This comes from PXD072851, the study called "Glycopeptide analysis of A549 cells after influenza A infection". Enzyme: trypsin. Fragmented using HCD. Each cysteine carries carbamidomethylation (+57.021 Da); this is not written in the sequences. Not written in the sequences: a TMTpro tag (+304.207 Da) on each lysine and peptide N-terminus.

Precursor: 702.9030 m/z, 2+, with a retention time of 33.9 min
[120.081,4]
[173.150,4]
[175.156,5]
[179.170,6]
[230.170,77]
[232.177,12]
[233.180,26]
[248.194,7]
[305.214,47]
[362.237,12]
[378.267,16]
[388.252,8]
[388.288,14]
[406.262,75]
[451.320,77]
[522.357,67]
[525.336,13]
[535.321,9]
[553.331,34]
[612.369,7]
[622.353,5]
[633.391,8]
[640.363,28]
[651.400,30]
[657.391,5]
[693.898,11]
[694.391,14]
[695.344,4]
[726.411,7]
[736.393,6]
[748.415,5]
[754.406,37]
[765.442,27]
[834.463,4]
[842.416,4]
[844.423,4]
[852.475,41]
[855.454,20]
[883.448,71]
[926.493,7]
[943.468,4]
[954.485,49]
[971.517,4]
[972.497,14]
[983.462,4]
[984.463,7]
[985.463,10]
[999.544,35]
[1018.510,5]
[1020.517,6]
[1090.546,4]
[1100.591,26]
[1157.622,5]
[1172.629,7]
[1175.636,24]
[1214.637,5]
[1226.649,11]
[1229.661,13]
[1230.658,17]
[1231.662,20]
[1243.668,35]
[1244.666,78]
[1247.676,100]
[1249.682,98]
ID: TFSNEAK
How sure: 99%
Other contenders: none close
Chemical formula: C50[13C]14H103N11[15N]4O19 | Theoretical neutral mass: 1403.7906 Da | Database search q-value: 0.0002 | Precursor neutral mass: 1403.791 Da | Residues the ladder does not order: none
Peaks accounted for:
120.081: imm F
305.214: intact tag
378.267: a1
406.262: b1
451.320: y1
522.357: y2
525.336: a2
535.321: b2-H2O
553.331: b2
612.369: a3
622.353: b3-H2O
633.391: y3-H2O
640.363: b3
651.400: y3
693.898: precursor-H2O^2
694.391: precursor-NH3^2
726.411: a4
736.393: b4-H2O
748.415: y4-NH3
754.406: b4
765.442: y4
834.463: y5-H2O
852.475: y5
855.454: a5
883.448: b5
926.493: a6
954.485: b6
999.544: y6